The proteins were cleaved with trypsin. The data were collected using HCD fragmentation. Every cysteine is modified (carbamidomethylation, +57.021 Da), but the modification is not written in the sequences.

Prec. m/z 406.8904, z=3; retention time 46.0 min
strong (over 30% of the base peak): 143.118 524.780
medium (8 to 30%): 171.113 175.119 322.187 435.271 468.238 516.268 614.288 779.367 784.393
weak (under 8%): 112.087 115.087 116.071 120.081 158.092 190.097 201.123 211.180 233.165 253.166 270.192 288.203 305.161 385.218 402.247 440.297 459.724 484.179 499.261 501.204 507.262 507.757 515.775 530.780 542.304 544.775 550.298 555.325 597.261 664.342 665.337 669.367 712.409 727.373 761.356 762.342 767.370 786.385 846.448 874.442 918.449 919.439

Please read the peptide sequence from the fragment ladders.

The precursor is at m/z 406.8904, its charge is 3+, and its neutral mass is 1217.649 Da.

The y ions, taken from the C-terminus, build up from water plus a proton (19.018):
y1 175.119: +156.101 = R
y2 322.187: +147.068 = F
y3 435.271: +113.084 = L/I
y4 550.298: +115.027 = D
y5 664.342: +114.044 = N
y6 779.367: +115.025 = D
Subtract the last y ion from the whole peptide (MH+): 439.29 = an open gap

Beginning at a proton (1.007), read the b ions from the N-terminus:
b2 171.113: +170.106 = possibly A + V, or G + L/I
b4 440.297: +269.184 = possibly L/I + R
b5 555.325: +115.028 = D
b6 669.367: +114.042 = N
b7 784.393: +115.026 = D
From the last b ion up to MH+ less water: 416.25 = an open gap

That gives <170.106><269.184>DNDLFR; these steps do not settle the rest. Each L may be isoleucine.

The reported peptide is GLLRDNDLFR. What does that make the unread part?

GL weighs 170.106, for the gap of 170.106.
LR weighs 269.185, for the gap of 269.184.
Total: 1217.652 Da calculated, 1217.649 Da from the precursor.

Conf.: 0.99
Matched peaks: 112.09 imm R-NH3; 120.08 imm F; 143.12 a2; 158.09 y1-NH3; 171.11 b2; 175.12 y1; 270.19 int(LR); 305.16 y2-NH3; 322.19 y2; 385.22 int(LRD); 435.27 y3; 440.30 b4; 459.72 y7-NH3²⁺; 468.24 y7²⁺; 499.26 int(LRDN); 501.20 int(RDND); 515.78 y8-H2O²⁺; 516.27 y8-NH3²⁺; 524.78 y8²⁺; 550.30 y4; 555.33 b5; 664.34 y5; 669.37 b6; 761.36 y6-H2O; 762.34 y6-NH3; 767.37 b7-NH3; 779.37 y6; 784.39 b7; 918.45 y7-NH3